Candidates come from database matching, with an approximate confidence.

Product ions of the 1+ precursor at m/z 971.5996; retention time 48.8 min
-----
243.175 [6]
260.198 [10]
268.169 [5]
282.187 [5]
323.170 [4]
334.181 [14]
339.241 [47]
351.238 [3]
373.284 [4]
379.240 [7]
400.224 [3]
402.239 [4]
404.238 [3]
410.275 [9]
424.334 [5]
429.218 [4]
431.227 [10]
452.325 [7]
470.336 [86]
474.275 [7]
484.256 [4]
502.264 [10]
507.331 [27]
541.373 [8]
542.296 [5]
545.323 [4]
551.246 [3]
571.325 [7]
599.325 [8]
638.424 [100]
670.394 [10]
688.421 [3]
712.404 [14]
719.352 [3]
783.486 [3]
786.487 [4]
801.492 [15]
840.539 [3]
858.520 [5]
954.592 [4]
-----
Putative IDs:
1. GLYPAPLKI (confident, 99%)
Modifications: none | Formula: C48H78N10O11 | Theoretical neutral mass: 970.5852 Da | Mass error: +7.4 ppm | Intensity explained: 85% | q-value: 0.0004 | Species: Homo sapiens | Measured neutral mass: 970.592 Da | Stretches of unproven order: G1-L2, K8-I9
Matched peaks: 260.198 [y2], 282.187 [int(APL)], 334.181 [b3], 339.241 [int(PLK)], 373.284 [y3], 379.240 [int(PAPL)], 410.275 [int(APLK)], 429.218 [int(YPAP)], 431.227 [b4], 452.325 [y4-H2O], 470.336 [y4], 474.275 [a5], 484.256 [b5-H2O], 502.264 [b5], 507.331 [int(PAPLK)], 541.373 [y5], 571.325 [a6], 599.325 [b6], 638.424 [y6], 712.404 [b7], 801.492 [y7], 954.592 [precursor-NH3]

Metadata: Origin (species): Homo sapiens. Sample conditions: material: pancreatic islets; clinical group: non-diabetic donor; treatment: none (untreated); extract: HLA class I-bound peptides (W6/32 immunoprecipitation). No protease digestion was performed before the peptides were measured. The experiment used timsTOF SCP as its mass spectrometer.